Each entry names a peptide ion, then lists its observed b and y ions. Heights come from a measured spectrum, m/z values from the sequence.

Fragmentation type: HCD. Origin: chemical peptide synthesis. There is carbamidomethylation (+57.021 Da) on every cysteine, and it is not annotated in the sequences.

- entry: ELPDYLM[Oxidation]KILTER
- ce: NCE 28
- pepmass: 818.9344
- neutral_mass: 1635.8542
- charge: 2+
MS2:
(175.119, 3) [y1]
(243.134, 4) [b2]
(304.162, 1) [y2]
(405.209, 4) [y3]
(453.758, 1) [y7²⁺]
(455.214, 1) [b4]
(518.293, 5) [y4]
(591.831, 9) [y9²⁺]
(618.277, 2) [b5]
(631.377, 4) [y5]
(649.345, 1) [y10²⁺]
(697.871, 100) [y11²⁺]
(731.361, 1) [b6]
(754.413, 6) [y12²⁺]
(759.472, 4) [y6]
(878.396, 1) [b7]
(906.508, 5) [y7]
(1006.491, 1) [b8]
(1019.592, 4) [y8]
(1119.575, 1) [b9]
(1182.655, 2) [y9]
(1232.660, 1) [b10]
(1297.682, 2) [y10]
(1394.735, 8) [y11]
(1462.750, 1) [b12]

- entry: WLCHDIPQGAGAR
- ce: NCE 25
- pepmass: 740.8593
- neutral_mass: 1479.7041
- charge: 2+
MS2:
(175.119, 4) [y1]
(300.171, 5) [b2]
(460.201, 22) [b3]
(511.262, 19) [y10²⁺]
(591.278, 95) [y11²⁺]
(597.260, 5) [b4]
(647.820, 24) [y12²⁺]
(656.347, 100) [y7]
(712.287, 28) [b5]
(769.432, 27) [y8]
(825.371, 57) [b6]
(884.458, 30) [y9]
(1021.517, 36) [y10]
(1181.548, 17) [y11]

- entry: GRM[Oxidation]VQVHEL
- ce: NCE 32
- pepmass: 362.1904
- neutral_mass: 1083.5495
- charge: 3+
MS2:
(132.102, 7) [y1]
(181.086, 32) [b3²⁺]
(214.130, 100) [b2]
(261.145, 2) [y2]
(294.650, 2) [b5²⁺]
(361.165, 83) [b3]
(398.203, 50) [y3]
(460.234, 22) [b4]
(497.272, 16) [y4]
(588.292, 6) [b5]
(625.330, 3) [y5]
(687.361, 5) [b6]

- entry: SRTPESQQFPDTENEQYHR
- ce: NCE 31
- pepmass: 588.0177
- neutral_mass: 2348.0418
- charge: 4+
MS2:
(175.119, 19) [y1]
(244.140, 5) [b2]
(286.145, 6) [b5²⁺]
(312.178, 15) [y2]
(329.661, 8) [b6²⁺]
(345.188, 13) [b3]
(393.691, 8) [b7²⁺]
(423.696, 3) [y6²⁺]
(430.190, 14) [y10³⁺]
(457.720, 9) [b8²⁺]
(475.241, 16) [y3]
(479.213, 3) [y11³⁺]
(488.218, 1) [y7²⁺]
(531.254, 7) [b9²⁺]
(538.741, 15) [y8²⁺]
(571.283, 51) [b5]
(579.781, 1) [b10²⁺]
(596.255, 14) [y9²⁺]
(603.300, 17) [y4]
(644.781, 100) [y10²⁺]
(658.315, 19) [b6]
(718.315, 19) [y11²⁺]
(732.342, 10) [y5]
(786.374, 24) [b7]
(846.374, 23) [y13²⁺]
(846.385, 23) [y6]
(914.433, 32) [b8]
(975.428, 10) [y7]
(1061.501, 3) [b9]
(1076.476, 13) [y8]
(1191.503, 11) [y9]
(1288.555, 9) [y10]

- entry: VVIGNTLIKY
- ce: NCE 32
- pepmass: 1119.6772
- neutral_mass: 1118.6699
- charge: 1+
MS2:
(199.144, 31) [b2]
(310.176, 47) [y2]
(312.228, 19) [b3]
(369.250, 12) [b4]
(423.260, 16) [y3]
(483.293, 20) [b5]
(536.344, 18) [y4]
(584.340, 100) [b6]
(637.392, 21) [y5]
(697.424, 66) [b7]
(751.435, 9) [y6]
(808.456, 26) [y7]
(810.508, 18) [b8]
(921.540, 31) [y8]
(938.603, 7) [b9]